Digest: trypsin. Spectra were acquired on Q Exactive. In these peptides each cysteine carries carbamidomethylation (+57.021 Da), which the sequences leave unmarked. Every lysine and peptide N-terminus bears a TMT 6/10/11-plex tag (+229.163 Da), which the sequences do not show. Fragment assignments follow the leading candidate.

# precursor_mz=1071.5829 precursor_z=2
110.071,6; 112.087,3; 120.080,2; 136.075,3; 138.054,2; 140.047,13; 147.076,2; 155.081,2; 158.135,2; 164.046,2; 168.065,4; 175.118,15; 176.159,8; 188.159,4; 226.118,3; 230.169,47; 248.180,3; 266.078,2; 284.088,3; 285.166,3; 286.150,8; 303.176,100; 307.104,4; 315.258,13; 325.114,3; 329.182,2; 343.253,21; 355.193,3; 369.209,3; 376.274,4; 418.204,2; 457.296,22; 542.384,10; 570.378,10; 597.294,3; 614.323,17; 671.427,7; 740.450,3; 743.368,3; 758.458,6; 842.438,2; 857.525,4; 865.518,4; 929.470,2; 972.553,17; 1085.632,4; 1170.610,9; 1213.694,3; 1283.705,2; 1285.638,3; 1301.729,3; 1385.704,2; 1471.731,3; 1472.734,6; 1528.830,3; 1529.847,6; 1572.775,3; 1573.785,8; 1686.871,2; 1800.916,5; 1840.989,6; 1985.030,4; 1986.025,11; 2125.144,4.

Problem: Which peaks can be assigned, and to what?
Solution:
y1	175.118
y2	303.176
y3	418.204
y5	614.323
y6	743.368
y7	842.438
y8	929.470
y10	1170.610
y11	1285.638
y13	1471.731
y14	1572.775
b1	343.253
b2	457.296
b3	570.378
b4	671.427
b5	758.458
b6	857.525
b7	972.553
b8	1085.632
b9	1213.694
b12	1528.830
y2-18	285.166
y2-17	286.150
y5-17	597.294
b5-18	740.450
b10-17	1283.705
a1	315.258
a3	542.384
int NIT	329.182
imm R-17	112.087
intact tag	230.169

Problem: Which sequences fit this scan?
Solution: LNITSVDIQSVEPVDQR
Probability: 0.99

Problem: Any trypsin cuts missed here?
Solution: No missed sites.

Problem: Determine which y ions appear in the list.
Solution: y1, y2, y3, y5, y6, y7, y8, y10, y11, y13 and y14.

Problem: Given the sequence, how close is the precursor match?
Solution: The calculated m/z equals 1071.5838; accordingly, the error equals -0.9 ppm.